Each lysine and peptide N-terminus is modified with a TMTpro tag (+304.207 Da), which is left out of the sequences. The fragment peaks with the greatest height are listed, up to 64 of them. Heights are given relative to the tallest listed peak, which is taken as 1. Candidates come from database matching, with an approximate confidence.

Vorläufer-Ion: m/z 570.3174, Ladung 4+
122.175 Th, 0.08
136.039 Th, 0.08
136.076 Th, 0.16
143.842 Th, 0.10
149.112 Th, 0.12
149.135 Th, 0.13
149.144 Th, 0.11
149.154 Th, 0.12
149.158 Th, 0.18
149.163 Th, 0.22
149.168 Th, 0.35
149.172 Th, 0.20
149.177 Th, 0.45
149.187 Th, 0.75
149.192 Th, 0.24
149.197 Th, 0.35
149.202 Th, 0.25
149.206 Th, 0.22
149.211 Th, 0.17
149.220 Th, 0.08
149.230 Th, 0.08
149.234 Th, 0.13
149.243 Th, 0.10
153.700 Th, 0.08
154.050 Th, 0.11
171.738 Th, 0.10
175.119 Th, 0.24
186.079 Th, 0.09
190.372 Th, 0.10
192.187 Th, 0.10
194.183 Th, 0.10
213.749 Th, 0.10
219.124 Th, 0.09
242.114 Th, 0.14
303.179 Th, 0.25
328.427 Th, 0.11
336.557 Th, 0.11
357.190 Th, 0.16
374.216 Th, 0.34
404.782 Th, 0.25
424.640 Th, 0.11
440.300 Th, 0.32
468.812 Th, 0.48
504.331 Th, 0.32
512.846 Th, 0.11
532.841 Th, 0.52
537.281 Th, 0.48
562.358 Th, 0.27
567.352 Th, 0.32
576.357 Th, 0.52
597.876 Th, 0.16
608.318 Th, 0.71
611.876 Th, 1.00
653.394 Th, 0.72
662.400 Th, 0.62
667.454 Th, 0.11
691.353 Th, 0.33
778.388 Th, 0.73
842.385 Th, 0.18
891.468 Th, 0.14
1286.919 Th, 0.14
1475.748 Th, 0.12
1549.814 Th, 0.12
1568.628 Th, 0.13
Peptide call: AKAGAGSATLSM(ox)AYAGAR
P(correct): 99%
Precursor error: +0.4 ppm
Explained intensity: 56%
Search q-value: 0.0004
Protein match: Malate dehydrogenase, mitochondrial (Mdh2, P08249)
Residues: 240-257
Species: Mus musculus
Measured neutral mass: 2277.240 Da
Matched peaks:
136.076 → imm. Y
175.119 → y(1)
303.179 → y(3)
357.190 → y(4)-NH3
374.216 → y(4)
404.782 → b(2)^2
440.300 → b(3)^2
468.812 → b(4)^2
504.331 → b(5)^2
532.841 → b(6)^2
537.281 → y(5)
567.352 → b(7)-H2O^2
576.357 → b(7)^2
608.318 → y(6)
611.876 → b(8)^2
653.394 → b(9)-H2O^2
662.400 → b(9)^2
691.353 → y(7)-CH4SO
778.388 → y(8)-CH4SO
842.385 → y(8)
891.468 → y(9)-CH4SO

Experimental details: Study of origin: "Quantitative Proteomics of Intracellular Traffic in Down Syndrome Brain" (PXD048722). Species: Mus musculus. The study asks whether chronic fluoxetine treatment in young adulthood changes the synaptic proteome of the cerebral cortex in the Ts65Dn Down syndrome mouse model compared with euploid littermates. Male trisomic and euploid mice received fluoxetine or water from 28 to 88 days of age (4 per group), and synaptic fractions were compared by multiplexed quantitative proteomics. Conditions of this sample: strain: Ts65Dn x B6C3F1 offspring; material: cerebral cortex synaptic fraction; extract: Triton-insoluble synaptic fraction. The digesting enzyme was trypsin. Acquired on Orbitrap Fusion.